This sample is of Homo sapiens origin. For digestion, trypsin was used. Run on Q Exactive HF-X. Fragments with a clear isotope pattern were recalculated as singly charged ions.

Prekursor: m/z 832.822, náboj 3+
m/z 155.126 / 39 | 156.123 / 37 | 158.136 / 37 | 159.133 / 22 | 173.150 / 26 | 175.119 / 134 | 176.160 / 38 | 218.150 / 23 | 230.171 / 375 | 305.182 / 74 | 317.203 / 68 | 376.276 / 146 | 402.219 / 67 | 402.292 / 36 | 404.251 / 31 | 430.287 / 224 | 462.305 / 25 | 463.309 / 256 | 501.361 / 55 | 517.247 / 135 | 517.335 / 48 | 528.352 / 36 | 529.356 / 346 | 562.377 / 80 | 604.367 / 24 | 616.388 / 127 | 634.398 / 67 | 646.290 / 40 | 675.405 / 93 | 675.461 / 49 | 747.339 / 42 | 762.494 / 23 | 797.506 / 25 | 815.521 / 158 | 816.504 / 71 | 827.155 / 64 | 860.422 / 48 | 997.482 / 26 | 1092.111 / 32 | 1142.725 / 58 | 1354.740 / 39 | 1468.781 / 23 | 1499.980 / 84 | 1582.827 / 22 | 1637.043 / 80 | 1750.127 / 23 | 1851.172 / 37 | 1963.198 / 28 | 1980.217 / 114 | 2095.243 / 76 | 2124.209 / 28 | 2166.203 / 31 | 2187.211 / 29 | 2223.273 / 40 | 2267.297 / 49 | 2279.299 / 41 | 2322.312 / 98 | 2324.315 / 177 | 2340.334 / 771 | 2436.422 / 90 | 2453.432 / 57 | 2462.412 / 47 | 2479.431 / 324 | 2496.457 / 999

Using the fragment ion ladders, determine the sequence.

In neutral form, the 3+ precursor at m/z 832.822 has a mass of 2495.444 Da.

In the y series, reading runs from the C-terminus and begins at water plus a proton (19.018):
y1 175.119: +156.101 = R
y? 1142.725: +967.606 = a stretch that the mass alone does not identify
y? 1499.980: +357.255 = K(+229.16)
y? 1637.043: +137.063 = H
y? 1750.127: +113.084 = L/I
y? 1851.172: +101.045 = T
y? 1980.217: +129.045 = E
y? 2095.243: +115.026 = D
What remains between the final y ion and the whole peptide (MH+)? 401.21 = a gap, perhaps D + G, after taking off the terminal +229.16

b-ion ladder, read starting at the N-terminus, from a single proton (1.007):
b2 402.219: +401.212 = a gap, perhaps D + G, after taking off the terminal +229.16
b3 517.247: +115.028 = D
b4 646.290: +129.043 = E
b5 747.339: +101.049 = T
b6 860.422: +113.083 = L/I
b7 997.482: +137.060 = H
b8 1354.740: +357.258 = K(+229.16)
b9 1468.781: +114.041 = N
b10 1582.827: +114.046 = N
b? 2124.209: +541.382 = a stretch that the mass alone does not identify
b? 2223.273: +99.064 = V
Gap from the last b ion to MH+ - H2O: 255.17 = a gap, perhaps R + V

Between the cleavages of b 2223.273 and y 175.119, by the precursor mass: 99.07 = V

Reading, N- to C-terminus: [401.212]DETLHK(+229.16)NN[541.382]VVR (unresolved stretches are given as masses). Each L may be isoleucine.

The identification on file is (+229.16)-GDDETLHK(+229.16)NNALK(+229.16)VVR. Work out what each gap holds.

- (+229.16)-GD: calculated 401.211, observed 401.212
- ALK(+229.16): calculated 541.379, observed 541.382
Calculated mass 2495.443 Da; observed 2495.444 Da.

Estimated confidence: secure
Peak annotations:
ion	m/z
y1+	175.119
y8+	1142.725
y9+	1499.980
y10+	1637.043
y11+	1750.127
y12+	1851.172
y13+	1980.217
y14+	2095.243
b2+	402.219
b3+	517.247
b4+	646.290
b5+	747.339
b6+	860.422
b7+	997.482
b8+	1354.740
b9+	1468.781
b10+	1582.827
b13+	2124.209
b14+	2223.273
y13-NH3+	1963.198
prec-NH3+++	827.155
prec+	2496.457
cleaved tag	230.171